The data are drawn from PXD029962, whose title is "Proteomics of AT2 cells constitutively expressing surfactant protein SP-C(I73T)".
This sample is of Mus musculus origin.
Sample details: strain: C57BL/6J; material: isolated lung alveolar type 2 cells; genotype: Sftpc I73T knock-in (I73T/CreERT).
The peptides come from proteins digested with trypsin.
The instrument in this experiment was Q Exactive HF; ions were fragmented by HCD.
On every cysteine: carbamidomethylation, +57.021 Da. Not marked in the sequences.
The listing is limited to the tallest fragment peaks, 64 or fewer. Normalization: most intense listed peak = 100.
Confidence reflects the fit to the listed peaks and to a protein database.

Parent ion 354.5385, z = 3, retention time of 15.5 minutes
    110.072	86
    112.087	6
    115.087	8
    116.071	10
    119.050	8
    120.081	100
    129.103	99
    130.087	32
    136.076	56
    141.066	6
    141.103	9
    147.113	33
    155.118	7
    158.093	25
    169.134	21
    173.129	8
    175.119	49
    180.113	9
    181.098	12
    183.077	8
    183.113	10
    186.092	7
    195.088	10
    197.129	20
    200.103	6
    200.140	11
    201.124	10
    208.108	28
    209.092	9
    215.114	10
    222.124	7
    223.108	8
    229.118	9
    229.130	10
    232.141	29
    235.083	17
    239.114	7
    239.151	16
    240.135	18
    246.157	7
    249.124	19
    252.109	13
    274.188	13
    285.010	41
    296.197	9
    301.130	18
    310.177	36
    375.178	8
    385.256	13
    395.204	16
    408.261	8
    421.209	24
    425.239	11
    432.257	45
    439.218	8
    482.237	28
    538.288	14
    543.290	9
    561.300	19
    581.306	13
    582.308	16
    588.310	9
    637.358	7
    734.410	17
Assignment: AQKPVVEYK (99%)
Mods: none
Calculated mass: 1060.5917 Da
Mass error: +1.9 ppm
Bonds covered: 7 of 8
Source protein: Envoplakin (Evpl, Q9D952)
Ion assignments: 147.11 = y1 | 310.18 = y2 | 439.22 = y3 | 538.29 = y4 | 637.36 = y5 | 734.41 = y6 | 200.10 = b2 | 129.10 = y1-H2O | 130.09 = y1-NH3 | 421.21 = y3-H2O | 183.08 = b2-NH3 | 136.08 = imm(Y)